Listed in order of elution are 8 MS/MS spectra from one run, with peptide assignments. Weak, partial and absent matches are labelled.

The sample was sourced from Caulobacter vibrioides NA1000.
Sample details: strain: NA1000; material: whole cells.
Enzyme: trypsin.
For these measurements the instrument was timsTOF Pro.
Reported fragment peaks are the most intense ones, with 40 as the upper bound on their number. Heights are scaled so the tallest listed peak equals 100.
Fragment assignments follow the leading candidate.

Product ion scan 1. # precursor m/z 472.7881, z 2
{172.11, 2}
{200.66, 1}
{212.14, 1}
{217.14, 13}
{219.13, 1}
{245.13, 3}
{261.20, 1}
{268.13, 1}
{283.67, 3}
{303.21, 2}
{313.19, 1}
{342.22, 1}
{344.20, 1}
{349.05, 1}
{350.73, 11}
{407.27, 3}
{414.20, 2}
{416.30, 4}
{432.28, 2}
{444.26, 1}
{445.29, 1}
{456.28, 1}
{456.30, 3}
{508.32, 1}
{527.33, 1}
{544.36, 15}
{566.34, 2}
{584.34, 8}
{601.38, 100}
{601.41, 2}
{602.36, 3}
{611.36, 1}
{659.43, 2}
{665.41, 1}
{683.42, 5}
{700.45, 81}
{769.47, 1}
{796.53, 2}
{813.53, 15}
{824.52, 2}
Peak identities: a2 217.14, b2 245.13, y2 303.21, y7-NH3^2 342.22, b3 344.20, y7^2 350.73, y8^2 407.27, y3 416.30, y4-NH3 456.30, y5-NH3 527.33, y5 544.36, y6-NH3 584.34, y6 601.38, y7-NH3 683.42, y7 700.45, y8 813.53
Call: MLVGAGLKR
Posterior probability: 0.99
Modified residues: none | Protein: TetR-family transcriptional regulator (CCNA_00967, A0A0H3C628) | Organism: Caulobacter vibrioides | Neutral mass: 943.562 Da

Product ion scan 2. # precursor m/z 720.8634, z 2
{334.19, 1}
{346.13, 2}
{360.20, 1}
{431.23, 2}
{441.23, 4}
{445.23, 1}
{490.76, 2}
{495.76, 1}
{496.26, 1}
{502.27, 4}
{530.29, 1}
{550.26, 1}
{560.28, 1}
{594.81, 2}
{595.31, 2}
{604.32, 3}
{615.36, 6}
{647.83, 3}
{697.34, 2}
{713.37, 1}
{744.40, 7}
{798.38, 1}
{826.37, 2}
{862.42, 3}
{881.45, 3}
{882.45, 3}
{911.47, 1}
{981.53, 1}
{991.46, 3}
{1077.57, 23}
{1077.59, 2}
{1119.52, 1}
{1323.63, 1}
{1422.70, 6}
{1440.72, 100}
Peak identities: int PVH 334.19, b3-H2O 346.13, y3 360.20, y4 431.23, y8^2 441.23, y9^2 490.76, y5 502.27, y10-H2O^2 530.29, y11-H2O^2 594.81, y11-NH3^2 595.31, y6 615.36, y7 744.40, a7 798.38, b7 826.37, y8 881.45, y10 1077.57, prec 1440.72
Call: FSEPVHEIAAQGR
Posterior probability: 0.99
Modified residues: none | Protein: TetR-family transcriptional regulator (CCNA_01248, A0A0H3C8Z6) | Organism: Caulobacter vibrioides | Neutral mass: 1439.712 Da

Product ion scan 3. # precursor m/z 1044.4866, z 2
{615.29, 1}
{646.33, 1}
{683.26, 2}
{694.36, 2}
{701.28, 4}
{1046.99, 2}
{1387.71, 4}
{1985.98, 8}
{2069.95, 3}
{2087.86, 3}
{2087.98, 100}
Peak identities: b7-H2O 683.26, y14^2 694.36, b7 701.28, y14 1387.71, prec 2087.98
Call: DDLANGDPGQFNADGLGAGKR
Posterior probability: 0.60
Neutral mass: 2086.959 Da

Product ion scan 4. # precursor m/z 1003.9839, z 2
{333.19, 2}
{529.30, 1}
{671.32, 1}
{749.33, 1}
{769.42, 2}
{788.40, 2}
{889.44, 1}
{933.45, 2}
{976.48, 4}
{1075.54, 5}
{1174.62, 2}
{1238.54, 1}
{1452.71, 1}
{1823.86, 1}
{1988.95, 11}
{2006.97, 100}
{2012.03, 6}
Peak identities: y7 769.42, b11 1238.54, prec 2006.97
Call: EALSGDNVWHEPSPAEIR
Posterior probability: 0.60
Neutral mass: 2005.953 Da
Looks chimeric with: LANGSIDYVVSTNQNVASR/2 at m/z 1004.50, with y3 333.19, y7 788.40, y9 976.48, y10 1075.54, y11 1174.62, y13 1452.71

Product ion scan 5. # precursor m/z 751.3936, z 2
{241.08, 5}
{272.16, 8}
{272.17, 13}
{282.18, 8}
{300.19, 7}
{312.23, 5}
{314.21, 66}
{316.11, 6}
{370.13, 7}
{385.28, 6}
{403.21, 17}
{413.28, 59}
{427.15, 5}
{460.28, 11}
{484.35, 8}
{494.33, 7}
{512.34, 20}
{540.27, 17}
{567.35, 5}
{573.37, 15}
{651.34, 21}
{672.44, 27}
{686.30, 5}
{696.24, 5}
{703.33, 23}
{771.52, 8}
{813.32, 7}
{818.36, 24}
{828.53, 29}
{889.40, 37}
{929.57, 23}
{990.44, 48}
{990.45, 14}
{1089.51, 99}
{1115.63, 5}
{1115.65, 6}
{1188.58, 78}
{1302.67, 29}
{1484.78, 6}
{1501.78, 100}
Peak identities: int VTA 272.16, y2 272.17, int VVT-H2O 282.18, int VVT 300.19, int IVV 312.23, b3 314.21, a4 385.28, y3 403.21, b4 413.28, b5-H2O 494.33, b5 512.34, y4 540.27, y11^2 651.34, y5-NH3 686.30, y5 703.33, y6 818.36, y7 889.40, y8 990.44, y9 1089.51, y10 1188.58, prec 1501.78
Call: SLIVVTADYHMPR
Posterior probability: 0.99
Modified residues: none | Protein: YdcF-like family protein (CCNA_02301, A0A0H3C9H1) | Organism: Caulobacter vibrioides | Neutral mass: 1500.773 Da

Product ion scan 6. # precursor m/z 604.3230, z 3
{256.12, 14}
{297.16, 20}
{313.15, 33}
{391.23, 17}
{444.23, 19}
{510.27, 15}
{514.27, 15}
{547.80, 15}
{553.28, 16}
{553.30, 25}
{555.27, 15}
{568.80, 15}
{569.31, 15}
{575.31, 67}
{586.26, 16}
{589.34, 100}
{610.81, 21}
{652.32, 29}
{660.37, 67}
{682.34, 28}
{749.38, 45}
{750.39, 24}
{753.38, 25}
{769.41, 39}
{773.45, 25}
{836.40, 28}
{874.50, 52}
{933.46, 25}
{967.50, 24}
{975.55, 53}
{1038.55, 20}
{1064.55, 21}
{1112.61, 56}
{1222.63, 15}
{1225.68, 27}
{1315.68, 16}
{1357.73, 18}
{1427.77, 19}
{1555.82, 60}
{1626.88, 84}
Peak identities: b3 256.12, int PAGA 297.16, b4 313.15, y3 391.23, y10-H2O^2 547.80, y17^3 575.31, b7 586.26, y5 589.34, y6 660.37, y15-H2O^2 769.41, y7 773.45, b9 836.40, y8 874.50, y9 975.55, y10 1112.61, b13 1222.63, y11 1225.68, y13 1427.77, y15 1555.82, y16 1626.88
Call: SPAGAAMLHTTIAPTMLK
Posterior probability: 0.99
Modified residues: none | Protein: Carboxypeptidase S (CCNA_00773, A0A0H3C6J6) | Organism: Caulobacter vibrioides | Neutral mass: 1809.947 Da

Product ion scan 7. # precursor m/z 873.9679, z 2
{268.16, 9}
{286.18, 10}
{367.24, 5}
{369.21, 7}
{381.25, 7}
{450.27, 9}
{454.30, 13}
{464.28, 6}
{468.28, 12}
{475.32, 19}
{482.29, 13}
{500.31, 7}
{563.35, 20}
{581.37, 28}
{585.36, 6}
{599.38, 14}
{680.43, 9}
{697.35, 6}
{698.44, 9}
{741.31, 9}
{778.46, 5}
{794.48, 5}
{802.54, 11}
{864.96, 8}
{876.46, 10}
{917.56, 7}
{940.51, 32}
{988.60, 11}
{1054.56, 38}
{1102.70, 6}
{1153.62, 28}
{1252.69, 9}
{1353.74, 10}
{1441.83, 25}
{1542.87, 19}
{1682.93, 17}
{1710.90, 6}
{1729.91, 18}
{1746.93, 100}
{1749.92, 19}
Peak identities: y4 475.32, b7-H2O 741.31, y7 802.54, prec-H2O^2 864.96, y8 917.56, y9 988.60, y13 1441.83, y14 1542.87, prec 1746.93
Call: GM[+15.9949]TPDQLADTLISLKK
Posterior probability: 0.90
Modified residues: oxidation on M2 | Protein: Large ribosomal subunit protein uL29 (rpmC, B8H4E2) | Organism: Caulobacter vibrioides | Neutral mass: 1745.921 Da

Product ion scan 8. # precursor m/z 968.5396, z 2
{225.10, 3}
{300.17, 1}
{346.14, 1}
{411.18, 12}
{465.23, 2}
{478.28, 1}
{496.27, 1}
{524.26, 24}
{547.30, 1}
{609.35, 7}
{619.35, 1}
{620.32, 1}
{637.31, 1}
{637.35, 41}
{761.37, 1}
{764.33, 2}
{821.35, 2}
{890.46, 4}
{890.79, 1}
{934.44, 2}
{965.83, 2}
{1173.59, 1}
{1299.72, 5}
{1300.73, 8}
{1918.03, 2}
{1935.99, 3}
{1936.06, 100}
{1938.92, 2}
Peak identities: b2 225.10, b3 411.18, a4 496.27, b4 524.26, a5 609.35, b5 637.35, y12 1299.72, y12 13C 1300.73, prec 1936.06
Call: SHWLIPTAEVSLTNIVR
Posterior probability: 0.90
Modified residues: none | Protein: Serine--tRNA ligase (serS, B8GX53) | Organism: Caulobacter vibrioides | Neutral mass: 1935.065 Da
Looks chimeric with: MVDAEFAGIWQQVEADK/2 at m/z 968.96, with b3 346.14, b7 764.33, b8 821.35, y10 1173.59